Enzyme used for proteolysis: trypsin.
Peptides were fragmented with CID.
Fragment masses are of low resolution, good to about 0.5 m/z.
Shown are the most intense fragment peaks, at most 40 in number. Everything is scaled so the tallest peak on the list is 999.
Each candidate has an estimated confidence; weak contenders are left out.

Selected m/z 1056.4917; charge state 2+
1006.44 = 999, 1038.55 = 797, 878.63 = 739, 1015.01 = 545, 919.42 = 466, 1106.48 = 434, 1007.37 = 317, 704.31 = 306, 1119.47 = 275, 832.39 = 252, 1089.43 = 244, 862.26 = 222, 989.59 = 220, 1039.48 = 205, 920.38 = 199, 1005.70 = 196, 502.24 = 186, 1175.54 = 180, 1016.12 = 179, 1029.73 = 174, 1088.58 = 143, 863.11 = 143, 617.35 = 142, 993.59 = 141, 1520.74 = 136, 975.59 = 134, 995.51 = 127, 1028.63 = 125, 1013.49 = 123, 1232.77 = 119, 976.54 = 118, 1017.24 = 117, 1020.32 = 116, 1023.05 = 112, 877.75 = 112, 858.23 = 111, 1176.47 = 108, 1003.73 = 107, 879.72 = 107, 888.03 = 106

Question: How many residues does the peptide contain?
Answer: Length: 19 residues.

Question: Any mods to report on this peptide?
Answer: Yes (carbamidomethylation on C7).

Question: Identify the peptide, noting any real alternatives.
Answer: AAANTYC(+57.02)QLLSSQSDNNVR
Estimated confidence: very strong, 99%
Runners-up: none close

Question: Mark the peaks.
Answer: 1006.44: y9+, 919.42: y8+, 1106.48: b10+, 1007.37: y9+ isotope, 704.31: y6+, 1119.47: y10+, 832.39: y7+, 1089.43: b10-NH3+, 862.26: b8-H2O+, 920.38: y8+ isotope, 502.24: y4+, 1175.54: b11-H2O+, 1088.58: b10-H2O+, 863.11: b8-H2O+ isotope, 617.35: y5+, 1520.74: y13+, 1176.47: b11-H2O+ isotope

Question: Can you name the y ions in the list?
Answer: y4, y5, y6, y7, y8, y9, y10 and y13.